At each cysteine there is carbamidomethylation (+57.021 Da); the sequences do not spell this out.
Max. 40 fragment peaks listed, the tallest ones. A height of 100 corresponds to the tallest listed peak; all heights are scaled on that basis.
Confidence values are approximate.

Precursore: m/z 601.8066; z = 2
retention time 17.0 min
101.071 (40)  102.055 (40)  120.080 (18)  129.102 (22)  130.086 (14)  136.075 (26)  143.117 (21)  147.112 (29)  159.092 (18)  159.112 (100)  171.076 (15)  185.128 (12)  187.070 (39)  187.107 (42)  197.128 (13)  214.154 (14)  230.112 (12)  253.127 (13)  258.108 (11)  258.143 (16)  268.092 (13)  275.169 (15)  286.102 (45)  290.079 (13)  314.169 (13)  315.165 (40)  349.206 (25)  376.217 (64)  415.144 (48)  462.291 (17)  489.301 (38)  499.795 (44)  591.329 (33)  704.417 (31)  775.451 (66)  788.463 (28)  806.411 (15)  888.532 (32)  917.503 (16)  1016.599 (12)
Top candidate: (+27.99)-AGEEWIITQK (prob. 85%); anything else (prob. 15%)
Modified residues: formylation on the N-terminus
Share of listed intensity explained: 41%
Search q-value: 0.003
Protein: Major vault protein beta (mvpB, P54659)
Taxon: Dictyostelium discoideum
Measured neutral mass: 1201.599 Da
Stretches of unproven order: A1-E3, W5-I6
Fragment matches:
- 101.071: Q immonium
- 102.055: E immonium
- 129.102: y1-H2O
- 130.086: y1-NH3
- 147.112: y1
- 159.092: W immonium
- 258.108: a3
- 258.143: y2-NH3
- 268.092: b3-H2O
- 275.169: y2
- 286.102: b3
- 376.217: y3
- 415.144: b4
- 489.301: y4
- 788.463: y6
- 917.503: y7

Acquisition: Species listed for the study: Dictyostelium discoideum and Salmonella enterica subsp. enterica serovar Typhimurium str. 14028S. Digestion of the proteins employed trypsin. Run on Q Exactive, fragmented with HCD.